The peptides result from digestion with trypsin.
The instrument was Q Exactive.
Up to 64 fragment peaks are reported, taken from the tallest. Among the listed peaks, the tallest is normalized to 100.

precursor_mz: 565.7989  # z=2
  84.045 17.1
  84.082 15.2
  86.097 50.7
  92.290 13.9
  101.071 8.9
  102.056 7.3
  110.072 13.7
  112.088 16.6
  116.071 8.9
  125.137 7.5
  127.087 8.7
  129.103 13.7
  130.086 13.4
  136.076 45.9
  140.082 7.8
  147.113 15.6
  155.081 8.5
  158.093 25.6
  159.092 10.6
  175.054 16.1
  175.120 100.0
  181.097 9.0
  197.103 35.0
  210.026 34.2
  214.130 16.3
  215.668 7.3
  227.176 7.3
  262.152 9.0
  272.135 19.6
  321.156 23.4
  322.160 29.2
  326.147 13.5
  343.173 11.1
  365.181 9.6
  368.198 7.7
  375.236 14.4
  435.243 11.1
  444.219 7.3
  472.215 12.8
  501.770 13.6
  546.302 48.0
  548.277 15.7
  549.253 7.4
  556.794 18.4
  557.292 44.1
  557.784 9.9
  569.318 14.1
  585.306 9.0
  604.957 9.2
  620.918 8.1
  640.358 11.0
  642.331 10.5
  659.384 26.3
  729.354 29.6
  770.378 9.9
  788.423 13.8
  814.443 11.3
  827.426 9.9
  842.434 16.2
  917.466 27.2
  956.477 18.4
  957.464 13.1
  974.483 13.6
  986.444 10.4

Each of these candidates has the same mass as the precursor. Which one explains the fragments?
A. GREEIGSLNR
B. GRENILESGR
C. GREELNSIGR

A, namely GREEIGSLNR. Totals of matched b and y ions: 14 for A, 6 for B and 10 for C.

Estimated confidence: 99%
Explained peaks: 175.12: y1+ | 86.10: immonium L/I | 546.30: y5+ | 557.29: precursor-NH3++ | 197.10: b2-NH3+ | 729.35: b7+ | 917.47: y8+ | 659.38: y6+ | 158.09: y1-NH3+ | 272.14: y2-NH3+ | 556.79: precursor-H2O++ | 956.48: b9+ | 84.05: immonium E-H2O | 112.09: immonium R-NH3 | 214.13: b2+ | 842.43: b8+ | 788.42: y7+ | 326.15: b3-NH3+ | 472.22: b4+ | 814.44: a8+ | 343.17: b3+ | 642.33: b6+ | 365.18: b7++ | 585.31: b5+ | 102.06: immonium E | 444.22: a4+